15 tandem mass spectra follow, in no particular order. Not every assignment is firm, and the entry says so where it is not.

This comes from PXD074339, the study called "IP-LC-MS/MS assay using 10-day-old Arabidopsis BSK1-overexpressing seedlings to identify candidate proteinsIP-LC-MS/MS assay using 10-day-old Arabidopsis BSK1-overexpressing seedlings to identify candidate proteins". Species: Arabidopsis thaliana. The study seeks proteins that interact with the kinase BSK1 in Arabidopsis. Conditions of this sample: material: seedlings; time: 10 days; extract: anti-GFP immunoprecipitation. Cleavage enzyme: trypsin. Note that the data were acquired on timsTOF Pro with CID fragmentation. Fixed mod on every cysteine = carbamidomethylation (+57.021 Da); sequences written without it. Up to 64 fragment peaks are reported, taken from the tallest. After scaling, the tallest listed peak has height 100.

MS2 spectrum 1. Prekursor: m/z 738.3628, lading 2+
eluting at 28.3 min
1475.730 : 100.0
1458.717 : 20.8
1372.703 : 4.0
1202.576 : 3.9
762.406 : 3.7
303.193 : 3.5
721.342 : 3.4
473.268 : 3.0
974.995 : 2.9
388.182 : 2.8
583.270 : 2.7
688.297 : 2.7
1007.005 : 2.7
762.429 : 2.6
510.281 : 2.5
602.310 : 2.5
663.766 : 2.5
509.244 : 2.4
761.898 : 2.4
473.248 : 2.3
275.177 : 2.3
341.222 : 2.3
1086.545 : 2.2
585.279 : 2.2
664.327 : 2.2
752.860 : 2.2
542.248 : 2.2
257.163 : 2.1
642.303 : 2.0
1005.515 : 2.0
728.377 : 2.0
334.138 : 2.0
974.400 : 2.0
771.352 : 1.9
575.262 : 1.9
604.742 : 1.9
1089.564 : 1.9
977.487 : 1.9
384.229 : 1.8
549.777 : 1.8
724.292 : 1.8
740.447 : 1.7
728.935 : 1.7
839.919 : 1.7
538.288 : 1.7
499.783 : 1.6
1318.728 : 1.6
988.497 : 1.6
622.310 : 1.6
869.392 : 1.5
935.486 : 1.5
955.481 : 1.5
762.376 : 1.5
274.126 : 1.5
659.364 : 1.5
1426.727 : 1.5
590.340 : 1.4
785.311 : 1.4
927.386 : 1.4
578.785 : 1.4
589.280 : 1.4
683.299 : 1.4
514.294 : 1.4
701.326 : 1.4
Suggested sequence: CLNWNERLDQK 0.45; EAEALQIASEQVST 0.05
More than one peptide fits the precursor and some of the fragments.
Annotation under the best match: {"257.163": "y2-H2O", "274.126": "b2", "275.177": "y2", "688.297": "b5", "1202.576": "y9"}

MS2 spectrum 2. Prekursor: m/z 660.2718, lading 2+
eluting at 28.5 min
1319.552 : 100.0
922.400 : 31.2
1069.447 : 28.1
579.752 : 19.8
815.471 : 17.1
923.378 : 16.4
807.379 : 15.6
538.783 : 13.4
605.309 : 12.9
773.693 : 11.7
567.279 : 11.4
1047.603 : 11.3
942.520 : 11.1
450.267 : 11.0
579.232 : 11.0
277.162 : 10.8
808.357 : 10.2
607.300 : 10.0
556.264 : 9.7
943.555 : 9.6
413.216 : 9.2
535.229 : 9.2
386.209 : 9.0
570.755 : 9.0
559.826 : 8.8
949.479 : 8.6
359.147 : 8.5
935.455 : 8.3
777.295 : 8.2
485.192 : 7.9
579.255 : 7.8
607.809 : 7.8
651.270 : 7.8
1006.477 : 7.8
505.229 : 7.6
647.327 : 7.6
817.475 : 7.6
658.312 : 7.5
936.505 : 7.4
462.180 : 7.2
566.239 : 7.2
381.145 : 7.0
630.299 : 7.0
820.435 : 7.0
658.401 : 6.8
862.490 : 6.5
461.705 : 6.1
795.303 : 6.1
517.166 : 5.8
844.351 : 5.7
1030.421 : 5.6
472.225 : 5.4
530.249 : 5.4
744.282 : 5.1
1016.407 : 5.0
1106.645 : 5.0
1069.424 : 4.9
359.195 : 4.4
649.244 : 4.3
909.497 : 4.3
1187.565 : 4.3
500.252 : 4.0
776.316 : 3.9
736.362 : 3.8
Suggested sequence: YSFDCFSHEK 0.90
Intensity explained: 26%
Annotation: {"413.216": "y3", "500.252": "y4", "535.229": "y8++", "630.299": "y5-NH3", "647.327": "y5", "651.270": "precursor-H2O++", "1069.447": "y8", "1319.552": "precursor"}

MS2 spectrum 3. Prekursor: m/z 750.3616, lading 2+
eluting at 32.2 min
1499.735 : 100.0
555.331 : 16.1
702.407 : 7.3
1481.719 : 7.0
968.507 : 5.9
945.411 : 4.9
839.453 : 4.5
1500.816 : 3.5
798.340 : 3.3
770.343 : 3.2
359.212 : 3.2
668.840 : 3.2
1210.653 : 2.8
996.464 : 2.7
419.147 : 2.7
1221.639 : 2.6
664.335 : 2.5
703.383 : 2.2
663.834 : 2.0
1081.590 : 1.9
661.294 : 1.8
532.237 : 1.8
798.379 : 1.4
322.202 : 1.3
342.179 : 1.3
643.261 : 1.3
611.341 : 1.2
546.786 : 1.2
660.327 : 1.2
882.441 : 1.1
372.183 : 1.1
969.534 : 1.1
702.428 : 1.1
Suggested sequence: SSDEIEHFPVPSR 0.90
Intensity explained: 81%
Annotation: {"342.179": "y3-NH3", "359.212": "y3", "372.183": "int(EIE)", "419.147": "b4", "532.237": "b5", "555.331": "y5", "643.261": "b6-H2O", "702.407": "y6", "770.343": "a7", "798.340": "b7", "839.453": "y7", "945.411": "b8", "968.507": "y8", "1081.590": "y9", "1210.653": "y10", "1499.735": "precursor"}

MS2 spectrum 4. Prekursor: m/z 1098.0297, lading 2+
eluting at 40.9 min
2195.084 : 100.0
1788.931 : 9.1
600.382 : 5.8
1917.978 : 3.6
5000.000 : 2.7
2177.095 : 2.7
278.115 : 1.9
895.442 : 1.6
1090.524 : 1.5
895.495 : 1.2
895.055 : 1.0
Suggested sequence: NYEPSEEAFDINSVPKEVK 0.60
Annotation: {"278.115": "b2", "600.382": "y5", "1788.931": "y16", "1917.978": "y17"}

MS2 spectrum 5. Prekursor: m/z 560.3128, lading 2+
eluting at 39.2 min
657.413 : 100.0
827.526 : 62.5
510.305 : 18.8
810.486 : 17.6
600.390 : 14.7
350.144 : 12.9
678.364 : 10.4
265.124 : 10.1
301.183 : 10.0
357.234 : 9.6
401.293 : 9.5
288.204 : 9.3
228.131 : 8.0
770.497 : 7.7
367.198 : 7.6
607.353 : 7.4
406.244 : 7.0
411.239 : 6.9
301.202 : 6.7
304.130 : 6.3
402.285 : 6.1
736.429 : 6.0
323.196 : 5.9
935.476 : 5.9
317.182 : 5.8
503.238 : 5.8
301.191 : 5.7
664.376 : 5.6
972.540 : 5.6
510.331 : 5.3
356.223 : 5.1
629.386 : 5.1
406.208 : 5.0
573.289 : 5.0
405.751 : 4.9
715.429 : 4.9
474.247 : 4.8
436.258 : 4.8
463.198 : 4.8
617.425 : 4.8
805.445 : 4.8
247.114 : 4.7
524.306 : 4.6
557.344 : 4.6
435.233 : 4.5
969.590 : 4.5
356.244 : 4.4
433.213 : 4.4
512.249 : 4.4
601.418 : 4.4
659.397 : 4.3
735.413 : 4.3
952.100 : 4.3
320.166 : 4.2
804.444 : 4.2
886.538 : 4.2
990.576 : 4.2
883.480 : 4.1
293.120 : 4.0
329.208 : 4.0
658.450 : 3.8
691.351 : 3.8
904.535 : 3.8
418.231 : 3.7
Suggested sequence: EYGIGAQIIR 0.85; EYGIGAQILR 0.15
Leucine and isoleucine cannot be told apart here.
Intensity explained: 47%
Annotation under the best match: {"265.124": "a2", "288.204": "y2", "293.120": "b2", "329.208": "y6++", "350.144": "b3", "401.293": "y3", "405.751": "y8-NH3++", "600.390": "y5", "657.413": "y6", "770.497": "y7", "810.486": "y8-NH3", "827.526": "y8", "990.576": "y9"}

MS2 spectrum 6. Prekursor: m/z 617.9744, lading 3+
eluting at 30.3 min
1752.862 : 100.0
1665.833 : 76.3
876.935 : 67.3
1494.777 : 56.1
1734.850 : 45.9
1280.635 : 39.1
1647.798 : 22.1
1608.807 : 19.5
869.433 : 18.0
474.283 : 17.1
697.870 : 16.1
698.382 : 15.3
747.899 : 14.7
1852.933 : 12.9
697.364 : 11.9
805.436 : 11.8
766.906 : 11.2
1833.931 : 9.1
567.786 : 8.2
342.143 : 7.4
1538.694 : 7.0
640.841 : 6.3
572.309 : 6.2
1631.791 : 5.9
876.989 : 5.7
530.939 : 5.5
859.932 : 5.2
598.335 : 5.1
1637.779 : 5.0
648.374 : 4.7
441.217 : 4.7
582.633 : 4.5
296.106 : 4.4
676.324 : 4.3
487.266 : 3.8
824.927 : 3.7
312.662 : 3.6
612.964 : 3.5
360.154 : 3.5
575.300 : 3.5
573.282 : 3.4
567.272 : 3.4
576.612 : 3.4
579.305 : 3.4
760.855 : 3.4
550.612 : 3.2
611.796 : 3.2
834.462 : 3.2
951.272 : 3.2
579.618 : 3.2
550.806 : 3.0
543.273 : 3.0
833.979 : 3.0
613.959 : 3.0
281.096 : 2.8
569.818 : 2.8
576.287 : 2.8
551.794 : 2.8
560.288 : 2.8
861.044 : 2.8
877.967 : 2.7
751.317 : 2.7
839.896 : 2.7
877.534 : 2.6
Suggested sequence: VSGNTIFCLDRDGKNR 0.99
Intensity explained: 65%
Annotation: {"360.154": "int(SGNT)", "441.217": "b5-H2O", "474.283": "y4", "487.266": "y8++", "572.309": "b6", "697.364": "y11++", "697.870": "y11++ M+1", "876.935": "y15++", "1280.635": "y10", "1494.777": "y12", "1608.807": "y13", "1647.798": "y14-H2O", "1665.833": "y14", "1734.850": "y15-H2O", "1752.862": "y15"}

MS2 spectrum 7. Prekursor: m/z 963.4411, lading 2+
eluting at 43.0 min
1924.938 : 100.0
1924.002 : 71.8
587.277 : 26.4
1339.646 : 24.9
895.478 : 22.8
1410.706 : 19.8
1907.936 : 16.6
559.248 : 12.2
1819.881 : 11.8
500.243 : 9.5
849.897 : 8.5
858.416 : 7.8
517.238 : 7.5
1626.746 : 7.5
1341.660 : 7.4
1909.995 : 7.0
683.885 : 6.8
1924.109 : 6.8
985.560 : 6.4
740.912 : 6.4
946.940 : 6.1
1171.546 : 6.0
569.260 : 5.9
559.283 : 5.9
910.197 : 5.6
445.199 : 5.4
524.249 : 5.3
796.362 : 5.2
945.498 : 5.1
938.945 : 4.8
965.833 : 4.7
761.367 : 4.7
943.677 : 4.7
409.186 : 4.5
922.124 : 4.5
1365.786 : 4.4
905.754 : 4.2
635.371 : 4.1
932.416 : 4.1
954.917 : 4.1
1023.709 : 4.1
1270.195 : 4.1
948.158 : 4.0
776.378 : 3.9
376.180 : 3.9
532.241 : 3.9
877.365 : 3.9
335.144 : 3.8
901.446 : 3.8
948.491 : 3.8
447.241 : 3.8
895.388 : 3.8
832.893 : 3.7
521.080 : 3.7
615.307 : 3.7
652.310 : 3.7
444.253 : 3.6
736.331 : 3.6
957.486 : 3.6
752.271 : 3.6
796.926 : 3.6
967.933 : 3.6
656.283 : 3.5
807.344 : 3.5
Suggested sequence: DIASEAPAGYEGLDFQSR 0.60
Annotation: {"569.260": "b6-H2O", "587.277": "b6", "652.310": "y5", "761.367": "y14-H2O++", "1171.546": "y10", "1339.646": "y12", "1626.746": "y15"}

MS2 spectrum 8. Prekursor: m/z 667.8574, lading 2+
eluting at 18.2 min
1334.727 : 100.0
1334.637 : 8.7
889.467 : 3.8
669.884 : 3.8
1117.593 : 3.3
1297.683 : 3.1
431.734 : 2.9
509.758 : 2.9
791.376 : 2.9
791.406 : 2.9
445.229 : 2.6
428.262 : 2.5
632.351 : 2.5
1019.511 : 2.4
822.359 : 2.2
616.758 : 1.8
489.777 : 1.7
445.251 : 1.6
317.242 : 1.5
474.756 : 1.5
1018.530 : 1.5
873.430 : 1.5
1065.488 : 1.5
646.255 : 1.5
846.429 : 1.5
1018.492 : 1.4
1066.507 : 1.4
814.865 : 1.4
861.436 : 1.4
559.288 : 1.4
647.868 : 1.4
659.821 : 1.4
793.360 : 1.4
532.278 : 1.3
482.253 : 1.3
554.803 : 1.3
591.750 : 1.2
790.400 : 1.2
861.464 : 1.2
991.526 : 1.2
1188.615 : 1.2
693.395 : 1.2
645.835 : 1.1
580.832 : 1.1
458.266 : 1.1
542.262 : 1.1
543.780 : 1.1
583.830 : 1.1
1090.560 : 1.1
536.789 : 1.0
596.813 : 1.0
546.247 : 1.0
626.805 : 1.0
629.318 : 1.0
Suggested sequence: AGVYRENVEVAK 0.90
Intensity explained: 64%
Annotation: {"428.262": "y4-H2O", "445.229": "b8++", "509.758": "b9++", "559.288": "b10++", "632.351": "y11++", "790.400": "b7", "861.464": "a8", "889.467": "b8", "1018.492": "b9", "1090.560": "y9-NH3", "1117.593": "b10", "1188.615": "b11", "1334.727": "precursor"}

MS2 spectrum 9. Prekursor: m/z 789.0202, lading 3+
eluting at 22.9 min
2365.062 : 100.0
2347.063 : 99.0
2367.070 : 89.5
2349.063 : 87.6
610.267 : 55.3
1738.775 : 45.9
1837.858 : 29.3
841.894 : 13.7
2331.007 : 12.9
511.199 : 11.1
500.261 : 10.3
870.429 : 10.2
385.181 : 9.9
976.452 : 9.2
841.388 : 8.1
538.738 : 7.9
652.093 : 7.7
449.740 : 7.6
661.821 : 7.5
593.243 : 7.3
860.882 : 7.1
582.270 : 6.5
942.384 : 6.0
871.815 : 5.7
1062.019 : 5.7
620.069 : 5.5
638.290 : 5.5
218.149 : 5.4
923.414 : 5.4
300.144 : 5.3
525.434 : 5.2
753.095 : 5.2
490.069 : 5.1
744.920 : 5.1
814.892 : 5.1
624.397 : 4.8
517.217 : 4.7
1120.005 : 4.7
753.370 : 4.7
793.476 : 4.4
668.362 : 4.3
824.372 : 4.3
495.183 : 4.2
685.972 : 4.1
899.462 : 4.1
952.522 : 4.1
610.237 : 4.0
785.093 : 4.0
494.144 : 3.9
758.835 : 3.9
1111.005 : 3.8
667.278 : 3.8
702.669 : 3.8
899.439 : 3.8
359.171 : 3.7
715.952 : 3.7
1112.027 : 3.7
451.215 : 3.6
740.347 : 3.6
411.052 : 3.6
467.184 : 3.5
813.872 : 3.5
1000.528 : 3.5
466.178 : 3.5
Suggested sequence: QNGGGNVGGGGSTCYTCGGVGHIAK 0.90
Intensity explained: 38%
Annotation: {"218.149": "y2", "449.740": "y9++", "500.261": "y10++", "511.199": "b6-NH3", "610.267": "b7-NH3", "624.397": "y6", "661.821": "y12++", "667.278": "b8-NH3", "841.388": "y17++", "841.894": "y17++ M+1", "860.882": "y18-H2O++", "976.452": "y20++", "1738.775": "y18", "1837.858": "y19", "2365.062": "precursor"}

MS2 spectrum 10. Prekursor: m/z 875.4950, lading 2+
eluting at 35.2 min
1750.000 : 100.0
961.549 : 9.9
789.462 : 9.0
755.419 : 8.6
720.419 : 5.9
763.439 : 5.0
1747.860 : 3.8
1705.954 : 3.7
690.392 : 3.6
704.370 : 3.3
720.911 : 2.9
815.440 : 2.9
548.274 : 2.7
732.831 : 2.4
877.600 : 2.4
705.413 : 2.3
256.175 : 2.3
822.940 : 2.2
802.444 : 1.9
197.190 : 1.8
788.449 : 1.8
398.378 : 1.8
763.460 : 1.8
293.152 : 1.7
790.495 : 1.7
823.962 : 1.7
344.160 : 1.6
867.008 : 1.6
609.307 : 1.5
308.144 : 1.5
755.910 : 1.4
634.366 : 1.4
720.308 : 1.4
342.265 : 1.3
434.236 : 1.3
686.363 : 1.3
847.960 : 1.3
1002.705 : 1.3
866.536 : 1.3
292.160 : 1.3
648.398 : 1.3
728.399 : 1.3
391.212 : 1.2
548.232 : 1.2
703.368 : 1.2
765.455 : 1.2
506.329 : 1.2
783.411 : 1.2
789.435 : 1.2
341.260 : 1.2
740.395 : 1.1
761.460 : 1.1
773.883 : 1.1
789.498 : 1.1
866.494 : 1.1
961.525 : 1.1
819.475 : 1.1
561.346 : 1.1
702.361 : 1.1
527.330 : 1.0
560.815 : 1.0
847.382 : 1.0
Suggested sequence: LKVYEGVPTPYDKIK 0.90
Intensity explained: 54%
Annotation: {"341.260": "b3", "690.392": "b6", "761.460": "a7", "763.439": "y6", "789.462": "b7", "802.444": "b14++", "866.494": "precursor-H2O++", "961.525": "y8", "1750.000": "precursor"}

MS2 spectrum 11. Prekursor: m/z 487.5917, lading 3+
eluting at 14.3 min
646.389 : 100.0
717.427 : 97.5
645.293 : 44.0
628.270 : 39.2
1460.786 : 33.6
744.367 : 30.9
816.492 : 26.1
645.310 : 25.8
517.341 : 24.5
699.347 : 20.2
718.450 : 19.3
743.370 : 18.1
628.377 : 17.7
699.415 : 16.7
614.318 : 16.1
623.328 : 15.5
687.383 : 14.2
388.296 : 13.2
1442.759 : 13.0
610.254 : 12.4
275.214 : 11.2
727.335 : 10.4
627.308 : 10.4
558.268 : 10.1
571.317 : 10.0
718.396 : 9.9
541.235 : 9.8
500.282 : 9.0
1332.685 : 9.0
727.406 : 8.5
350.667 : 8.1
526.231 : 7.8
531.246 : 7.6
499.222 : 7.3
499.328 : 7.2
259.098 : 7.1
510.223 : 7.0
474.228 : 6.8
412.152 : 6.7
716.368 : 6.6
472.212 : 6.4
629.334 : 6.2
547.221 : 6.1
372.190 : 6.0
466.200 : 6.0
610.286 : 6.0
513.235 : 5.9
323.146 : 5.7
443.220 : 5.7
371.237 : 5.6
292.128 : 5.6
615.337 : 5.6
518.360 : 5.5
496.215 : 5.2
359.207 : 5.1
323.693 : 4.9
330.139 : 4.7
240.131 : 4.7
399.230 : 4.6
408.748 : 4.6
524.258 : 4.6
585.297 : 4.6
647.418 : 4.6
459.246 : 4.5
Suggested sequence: SKEEGNVAEELKK 0.99
Intensity explained: 60%
Annotation: {"275.214": "y2", "323.146": "b6++", "323.693": "y5++", "359.207": "y6++", "388.296": "y3", "408.748": "y7++", "443.220": "int(AEEL)", "474.228": "b4", "499.328": "y4-H2O", "513.235": "b5-H2O", "517.341": "y4", "531.246": "b5", "614.318": "y11-H2O++", "623.328": "y11++", "628.270": "b6-NH3", "628.377": "y5-H2O", "645.293": "b6", "646.389": "y5", "687.383": "y12++", "699.415": "y6-H2O", "716.368": "a7", "717.427": "y6", "727.335": "b7-NH3", "744.367": "b7", "816.492": "y7"}

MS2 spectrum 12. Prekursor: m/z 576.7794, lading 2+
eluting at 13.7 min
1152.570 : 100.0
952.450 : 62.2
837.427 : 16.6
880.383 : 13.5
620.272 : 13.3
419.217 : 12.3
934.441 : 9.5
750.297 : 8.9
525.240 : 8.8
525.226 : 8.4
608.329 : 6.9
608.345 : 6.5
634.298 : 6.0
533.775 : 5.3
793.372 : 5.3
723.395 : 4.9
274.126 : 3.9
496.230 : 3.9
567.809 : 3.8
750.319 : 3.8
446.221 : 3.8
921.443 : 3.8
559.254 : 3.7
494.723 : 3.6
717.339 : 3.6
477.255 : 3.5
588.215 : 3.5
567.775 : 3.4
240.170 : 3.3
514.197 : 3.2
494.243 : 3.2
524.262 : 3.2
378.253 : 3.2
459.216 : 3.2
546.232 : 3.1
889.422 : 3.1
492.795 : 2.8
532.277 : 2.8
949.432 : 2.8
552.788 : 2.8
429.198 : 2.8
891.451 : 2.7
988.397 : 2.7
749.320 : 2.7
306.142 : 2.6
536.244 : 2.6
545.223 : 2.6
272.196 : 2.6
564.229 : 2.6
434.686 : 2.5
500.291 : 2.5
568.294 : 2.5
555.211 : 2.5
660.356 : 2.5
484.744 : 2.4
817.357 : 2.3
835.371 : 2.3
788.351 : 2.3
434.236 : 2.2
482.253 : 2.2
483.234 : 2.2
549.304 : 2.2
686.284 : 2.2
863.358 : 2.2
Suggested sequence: SIDGGDKFEGK 0.90
Intensity explained: 53%
Annotation: {"419.217": "y8++", "494.723": "b10-H2O++", "524.262": "y10-H2O++", "545.223": "b6", "567.775": "precursor-H2O++", "608.345": "y5", "837.427": "y8", "921.443": "a9", "934.441": "y9-H2O", "949.432": "b9", "952.450": "y9", "1152.570": "precursor"}

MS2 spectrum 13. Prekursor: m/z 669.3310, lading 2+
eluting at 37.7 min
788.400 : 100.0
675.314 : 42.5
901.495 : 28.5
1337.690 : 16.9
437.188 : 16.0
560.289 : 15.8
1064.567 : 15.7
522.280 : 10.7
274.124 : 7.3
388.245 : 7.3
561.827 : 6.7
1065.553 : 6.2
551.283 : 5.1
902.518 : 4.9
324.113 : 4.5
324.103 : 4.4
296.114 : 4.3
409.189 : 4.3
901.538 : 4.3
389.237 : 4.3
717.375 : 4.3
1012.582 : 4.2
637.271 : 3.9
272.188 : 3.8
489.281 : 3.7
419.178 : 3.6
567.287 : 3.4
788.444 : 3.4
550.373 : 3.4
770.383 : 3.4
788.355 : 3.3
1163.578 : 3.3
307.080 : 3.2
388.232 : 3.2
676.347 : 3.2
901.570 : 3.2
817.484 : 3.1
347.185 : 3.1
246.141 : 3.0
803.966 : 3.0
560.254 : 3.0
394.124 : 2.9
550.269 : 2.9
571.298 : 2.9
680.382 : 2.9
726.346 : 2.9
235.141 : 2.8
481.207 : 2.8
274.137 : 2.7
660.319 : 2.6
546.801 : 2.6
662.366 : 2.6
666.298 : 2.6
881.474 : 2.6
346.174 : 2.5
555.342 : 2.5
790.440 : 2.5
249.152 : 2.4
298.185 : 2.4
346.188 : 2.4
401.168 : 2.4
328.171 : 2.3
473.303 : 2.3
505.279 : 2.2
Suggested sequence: LCYILDGDNVR 0.99
Intensity explained: 56%
Annotation: {"274.124": "b2", "324.103": "int(CY)", "388.232": "y3", "401.168": "int(LDGD)", "409.189": "a3", "419.178": "b3-H2O", "437.188": "b3", "522.280": "a4", "550.269": "b4", "560.289": "y5", "660.319": "precursor-H2O++", "675.314": "y6", "770.383": "y7-H2O", "788.400": "y7", "901.495": "y8"}

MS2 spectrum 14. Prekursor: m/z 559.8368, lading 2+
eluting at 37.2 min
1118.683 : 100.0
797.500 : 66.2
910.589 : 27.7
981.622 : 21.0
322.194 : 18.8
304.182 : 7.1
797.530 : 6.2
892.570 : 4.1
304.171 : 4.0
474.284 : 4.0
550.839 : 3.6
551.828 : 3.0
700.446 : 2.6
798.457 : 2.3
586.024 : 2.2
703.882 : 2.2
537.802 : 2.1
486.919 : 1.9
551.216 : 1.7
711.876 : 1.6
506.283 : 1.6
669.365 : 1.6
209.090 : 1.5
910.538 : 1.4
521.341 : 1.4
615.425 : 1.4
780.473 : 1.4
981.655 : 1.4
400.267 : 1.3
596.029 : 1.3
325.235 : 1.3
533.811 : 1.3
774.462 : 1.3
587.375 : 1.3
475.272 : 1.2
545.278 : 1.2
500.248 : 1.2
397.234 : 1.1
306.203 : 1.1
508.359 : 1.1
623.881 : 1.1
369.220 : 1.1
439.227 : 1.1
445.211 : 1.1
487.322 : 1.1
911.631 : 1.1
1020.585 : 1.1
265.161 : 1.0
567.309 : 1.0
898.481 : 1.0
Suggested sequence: HAIPILLEGR 0.90
Intensity explained: 42%
Annotation: {"304.182": "b3-H2O", "550.839": "precursor-H2O++", "700.446": "y6", "780.473": "y7-NH3", "797.500": "y7", "892.570": "y8-H2O", "910.589": "y8", "981.622": "y9"}

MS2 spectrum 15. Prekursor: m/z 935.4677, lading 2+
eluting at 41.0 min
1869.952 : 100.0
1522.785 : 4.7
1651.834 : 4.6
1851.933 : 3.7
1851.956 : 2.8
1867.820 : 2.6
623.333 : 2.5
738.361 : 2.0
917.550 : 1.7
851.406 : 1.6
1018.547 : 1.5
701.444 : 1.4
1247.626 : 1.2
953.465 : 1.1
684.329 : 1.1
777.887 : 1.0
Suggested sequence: AFEKFDNTSEALEAVAK 0.90
Intensity explained: 9%
Annotation: {"1018.547": "y10", "1247.626": "y12", "1522.785": "y14", "1651.834": "y15"}